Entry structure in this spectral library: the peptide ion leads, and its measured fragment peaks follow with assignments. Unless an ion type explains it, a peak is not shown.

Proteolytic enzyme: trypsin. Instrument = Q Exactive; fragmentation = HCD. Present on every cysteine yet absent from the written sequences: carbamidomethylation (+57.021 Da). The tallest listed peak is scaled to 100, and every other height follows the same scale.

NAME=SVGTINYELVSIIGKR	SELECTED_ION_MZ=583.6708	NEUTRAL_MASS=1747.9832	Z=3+
| 159.113 | 100.0 | (a2+),
| 673.435 | 26.1 | (y6+),
| 187.108 | 21.4 | (b2+),
| 1014.630 | 19.0 | (y9+),
| 772.503 | 18.4 | (y7+),
| 885.587 | 16.7 | (y8+),
| 136.076 | 11.5 | (imm. Y),
| 175.119 | 11.0 | (y1+),
| 1177.693 | 9.9 | (y10+),
| 1291.738 | 9.6 | (y11+),
| 473.320 | 9.4 | (y4+),
| 360.235 | 9.3 | (y3+),
| 228.134 | 8.4 | (IN internal),
| 185.165 | 8.0 | (LV-CO internal),
| 646.372 | 7.2 | (y11++),
| 199.180 | 7.1 | (II-CO internal),
| 781.948 | 6.5 | (y14++),
| 278.113 | 5.5 | (NY internal),
| 250.118 | 5.3 | (NY-CO internal),
| 227.175 | 4.9 | (II internal),
| 407.156 | 4.5 | (NYE internal),
| 187.144 | 4.5 | (TI-CO internal),
| 586.403 | 4.3 | (y5+),
| 215.139 | 4.2 | (TI internal),
| 213.160 | 3.8 | (LV internal),
| 244.129 | 3.8 | (b3+)
Assignment confidence: 99%

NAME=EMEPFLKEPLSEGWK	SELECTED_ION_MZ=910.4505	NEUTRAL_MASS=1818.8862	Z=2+
| 715.886 | 100.0 | (y12++),
| 816.423 | 97.4 | (y7+),
| 1073.561 | 64.7 | (y9+),
| 245.128 | 56.7 | (PF internal),
| 233.095 | 51.5 | (a2+),
| 217.133 | 51.3 | (PF-CO internal),
| 945.466 | 49.8 | (y8+),
| 1430.768 | 49.5 | (y12+),
| 159.091 | 40.6 | (imm. W),
| 261.090 | 40.6 | (b2+),
| 390.213 | 39.3 | (y3+),
| 129.102 | 38.3 | (y1-H2O+),
| 1186.646 | 34.5 | (y10+),
| 901.945 | 32.2 | (p-H2O++ 13C),
| 147.113 | 31.1 | (y1+),
| 606.289 | 26.7 | (y5+),
| 358.212 | 25.7 | (PFL internal),
| 901.444 | 24.9 | (p-H2O++),
| 927.454 | 24.6 | (y8-H2O+),
| 243.079 | 24.0 | (b2-H2O+),
| 333.192 | 19.2 | (y2+),
| 130.086 | 19.2 | (y1-NH3+),
| 771.904 | 18.8 | (y13-H2O++ 13C),
| 227.102 | 17.9 | (EP internal),
| 771.404 | 17.8 | (y13-H2O++),
| 390.132 | 17.3 | (b3+),
| 486.307 | 15.3 | (PFLK internal),
| 1333.713 | 15.0 | (y11+),
| 615.349 | 14.5 | (PFLKE internal),
| 242.186 | 14.0 | (LK internal),
| 519.256 | 13.6 | (y4+),
| 372.121 | 13.3 | (b3-H2O+),
| 469.174 | 11.0 | (b4-H2O+),
| 1004.474 | 10.6 | (b8+),
| 986.461 | 9.6 | (b8-H2O+),
| 780.407 | 9.2 | (y13++)
Assignment confidence: 99%

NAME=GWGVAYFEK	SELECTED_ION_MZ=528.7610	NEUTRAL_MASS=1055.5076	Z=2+
| 216.113 | 100.0 | (a2+),
| 244.107 | 60.0 | (b2+),
| 813.412 | 42.2 | (y7+),
| 423.223 | 29.6 | (y3+),
| 129.102 | 23.4 | (y1-H2O+),
| 657.322 | 23.0 | (y5+),
| 120.081 | 22.9 | (imm. F),
| 228.134 | 20.1 | (GVA internal),
| 147.113 | 19.3 | (y1+),
| 159.091 | 18.6 | (imm. W),
| 276.155 | 17.8 | (y2+),
| 301.129 | 16.1 | (b3+),
| 586.286 | 15.9 | (y4+),
| 258.144 | 15.7 | (y2-H2O+),
| 136.075 | 14.8 | (imm. Y),
| 235.107 | 11.8 | (AY internal),
| 84.081 | 9.5 | (imm. K-NH3),
| 277.118 | 9.0 | (FE internal),
| 130.086 | 8.6 | (y1-NH3+),
| 157.097 | 8.3 | (GV internal),
| 391.197 | 7.4 | (GVAY internal),
| 382.175 | 6.4 | (AYF internal),
| 207.112 | 5.9 | (AY-CO internal),
| 311.138 | 5.5 | (YF internal),
| 756.389 | 4.6 | (y6+),
| 283.143 | 4.5 | (YF-CO internal),
| 84.045 | 4.4 | (imm. E-H2O)
Assignment confidence: 99%

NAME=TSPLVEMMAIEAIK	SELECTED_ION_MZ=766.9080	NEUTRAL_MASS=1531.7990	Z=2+
| 1035.520 | 100.0 | (y9+),
| 1134.588 | 89.5 | (y10+),
| 310.212 | 71.5 | (PLV internal),
| 147.113 | 68.2 | (y1+),
| 129.102 | 66.9 | (y1-H2O+),
| 906.477 | 56.9 | (y8+),
| 460.276 | 50.0 | (y4+),
| 268.129 | 49.9 | (b3-H2O+),
| 439.254 | 49.2 | (PLVE internal),
| 161.092 | 47.5 | (a2+),
| 775.436 | 44.7 | (y7+),
| 130.086 | 40.8 | (y1-NH3+),
| 644.396 | 37.8 | (y6+),
| 331.233 | 37.6 | (y3+),
| 399.223 | 33.1 | (b4+),
| 672.866 | 30.7 | (y12++),
| 260.196 | 28.8 | (y2+),
| 189.087 | 26.8 | (b2+),
| 371.228 | 26.8 | (a4+),
| 298.175 | 26.0 | (SPL internal),
| 573.359 | 25.5 | (y5+),
| 1248.674 | 24.9 | (y11+ 13C),
| 314.170 | 24.4 | (AIE internal),
| 286.139 | 22.3 | (b3+),
| 1247.672 | 22.2 | (y11+)
Assignment confidence: 99%

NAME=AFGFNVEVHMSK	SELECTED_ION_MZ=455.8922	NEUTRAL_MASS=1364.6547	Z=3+
| 120.081 | 100.0 | (imm. F),
| 191.117 | 37.8 | (a2+),
| 177.102 | 27.0 | (FG-CO internal),
| 205.097 | 10.0 | (FG internal),
| 730.353 | 9.5 | (y6+),
| 129.102 | 7.5 | (y1-H2O+),
| 186.123 | 7.1 | (NV-CO internal),
| 502.243 | 7.1 | (y4+),
| 219.112 | 6.7 | (b2+),
| 147.112 | 6.3 | (y1+),
| 110.071 | 6.3 | (imm. H),
| 319.139 | 5.9 | (GFN internal),
| 601.311 | 5.1 | (y5+),
| 829.421 | 5.0 | (y7+),
| 234.144 | 4.7 | (y2+),
| 365.184 | 4.6 | (y3+),
| 943.463 | 4.6 | (y8+),
| 269.106 | 4.0 | (HM internal),
| 366.174 | 3.6 | (EVH internal),
| 130.086 | 3.5 | (y1-NH3+),
| 262.118 | 3.1 | (FN internal),
| 712.343 | 2.2 | (y6-H2O+),
| 214.118 | 2.0 | (NV internal),
| 102.055 | 1.9 | (imm. E)
Assignment confidence: 99%